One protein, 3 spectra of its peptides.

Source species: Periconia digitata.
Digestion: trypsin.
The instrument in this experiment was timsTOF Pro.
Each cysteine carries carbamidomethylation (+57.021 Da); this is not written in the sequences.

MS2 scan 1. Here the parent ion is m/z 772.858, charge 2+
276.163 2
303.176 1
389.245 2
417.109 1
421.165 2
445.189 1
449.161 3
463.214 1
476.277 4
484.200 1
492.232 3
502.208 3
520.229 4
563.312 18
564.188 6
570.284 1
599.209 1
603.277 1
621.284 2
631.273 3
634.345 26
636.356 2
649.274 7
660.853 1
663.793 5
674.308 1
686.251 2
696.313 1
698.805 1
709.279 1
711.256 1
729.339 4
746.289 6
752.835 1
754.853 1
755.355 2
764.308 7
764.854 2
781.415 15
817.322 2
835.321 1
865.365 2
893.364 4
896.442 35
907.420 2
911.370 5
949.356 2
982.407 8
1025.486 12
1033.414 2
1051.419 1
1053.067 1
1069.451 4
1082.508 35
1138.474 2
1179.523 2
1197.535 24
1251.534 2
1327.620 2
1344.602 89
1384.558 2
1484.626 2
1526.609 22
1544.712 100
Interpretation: SLFDGEDFASSITR
Posterior probability: 0.99
Matched peaks:
276.163 2 y2
303.176 1 n/a
389.245 2 y3
417.109 1 n/a
421.165 2 n/a
445.189 1 n/a
449.161 3 int(FDGE)
463.214 1 b4
476.277 4 y4
484.200 1 n/a
492.232 3 n/a
502.208 3 n/a
520.229 4 b5
563.312 18 y5
564.188 6 n/a
570.284 1 n/a
599.209 1 n/a
603.277 1 n/a
621.284 2 a6
631.273 3 b6-H2O
634.345 26 y6
636.356 2 n/a
649.274 7 b6
660.853 1 n/a
663.793 5 y12-H2O^2
674.308 1 n/a
686.251 2 n/a
696.313 1 n/a
698.805 1 n/a
709.279 1 n/a
711.256 1 n/a
729.339 4 y13^2
746.289 6 b7-H2O
752.835 1 n/a
754.853 1 n/a
755.355 2 n/a
764.308 7 b7
764.854 2 n/a
781.415 15 y7
817.322 2 n/a
835.321 1 n/a
865.365 2 n/a
893.364 4 b8-H2O
896.442 35 y8
907.420 2 n/a
911.370 5 b8
949.356 2 n/a
982.407 8 b9
1025.486 12 y9
1033.414 2 n/a
1051.419 1 b10-H2O
1053.067 1 n/a
1069.451 4 b10
1082.508 35 y10
1138.474 2 b11-H2O
1179.523 2 y11-H2O
1197.535 24 y11
1251.534 2 b12-H2O
1327.620 2 n/a
1344.602 89 y12
1384.558 2 n/a
1484.626 2 n/a
1526.609 22 n/a
1544.712 100 precursor

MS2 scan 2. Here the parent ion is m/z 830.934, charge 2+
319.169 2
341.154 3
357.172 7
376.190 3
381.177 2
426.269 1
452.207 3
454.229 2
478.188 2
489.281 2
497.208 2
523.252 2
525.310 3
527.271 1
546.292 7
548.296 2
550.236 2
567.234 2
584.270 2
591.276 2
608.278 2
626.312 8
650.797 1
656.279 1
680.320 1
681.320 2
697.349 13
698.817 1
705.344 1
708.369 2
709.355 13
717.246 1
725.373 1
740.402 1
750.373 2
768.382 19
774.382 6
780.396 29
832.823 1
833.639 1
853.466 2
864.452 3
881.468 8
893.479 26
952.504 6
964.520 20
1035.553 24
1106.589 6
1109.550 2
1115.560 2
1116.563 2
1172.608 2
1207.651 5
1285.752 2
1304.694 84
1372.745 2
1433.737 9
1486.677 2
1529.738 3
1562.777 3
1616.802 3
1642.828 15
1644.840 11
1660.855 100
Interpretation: INEPTAAAIAYGLGSGR
Posterior probability: 0.99
Matched peaks:
319.169 2 y3
341.154 3 n/a
357.172 7 b3
376.190 3 y4
381.177 2 n/a
426.269 1 n/a
452.207 3 n/a
454.229 2 b4
478.188 2 n/a
489.281 2 y5
497.208 2 n/a
523.252 2 n/a
525.310 3 n/a
527.271 1 n/a
546.292 7 y6
548.296 2 n/a
550.236 2 n/a
567.234 2 n/a
584.270 2 n/a
591.276 2 n/a
608.278 2 n/a
626.312 8 b6
650.797 1 n/a
656.279 1 n/a
680.320 1 b7-NH3
681.320 2 n/a
697.349 13 b7
698.817 1 n/a
705.344 1 n/a
708.369 2 y15-H2O^2
709.355 13 y7
717.246 1 n/a
725.373 1 n/a
740.402 1 n/a
750.373 2 b8-H2O
768.382 19 b8
774.382 6 y16^2
780.396 29 y8
832.823 1 n/a
833.639 1 n/a
853.466 2 n/a
864.452 3 b9-NH3
881.468 8 b9
893.479 26 y9
952.504 6 b10
964.520 20 y10
1035.553 24 y11
1106.589 6 y12
1109.550 2 n/a
1115.560 2 b11
1116.563 2 b11 iso1
1172.608 2 b12
1207.651 5 y13
1285.752 2 n/a
1304.694 84 y14
1372.745 2 n/a
1433.737 9 y15
1486.677 2 n/a
1529.738 3 y16-H2O
1562.777 3 n/a
1616.802 3 n/a
1642.828 15 n/a
1644.840 11 n/a
1660.855 100 precursor

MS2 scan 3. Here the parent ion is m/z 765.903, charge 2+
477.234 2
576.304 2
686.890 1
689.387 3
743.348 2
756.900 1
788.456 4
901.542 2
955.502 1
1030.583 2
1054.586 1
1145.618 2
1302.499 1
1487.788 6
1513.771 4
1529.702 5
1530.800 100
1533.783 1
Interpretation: [+43.0058]-DKVDEIVLVGGSTR
Posterior probability: 0.85
Other possibilities: none of these (confidence 0.15)
Matched peaks:
477.234 2 y5
576.304 2 y6
686.890 1 y13^2
689.387 3 y7
743.348 2 b6
756.900 1 precursor-H2O^2
788.456 4 y8
901.542 2 y9
955.502 1 b8
1030.583 2 y10
1054.586 1 b9
1145.618 2 y11
1302.499 1 n/a
1487.788 6 n/a
1513.771 4 n/a
1529.702 5 n/a
1530.800 100 precursor
1533.783 1 n/a

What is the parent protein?
non-chaperonin molecular chaperone ATPase (PDIGIT_LOCUS2044, A0A9W4U319).

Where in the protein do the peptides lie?
INEPTAAAIAYGLGSGR (176-192), SLFDGEDFASSITR (290-303), DKVDEIVLVGGSTR (333-346).

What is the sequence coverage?
45 of the 614 residues, or 7%.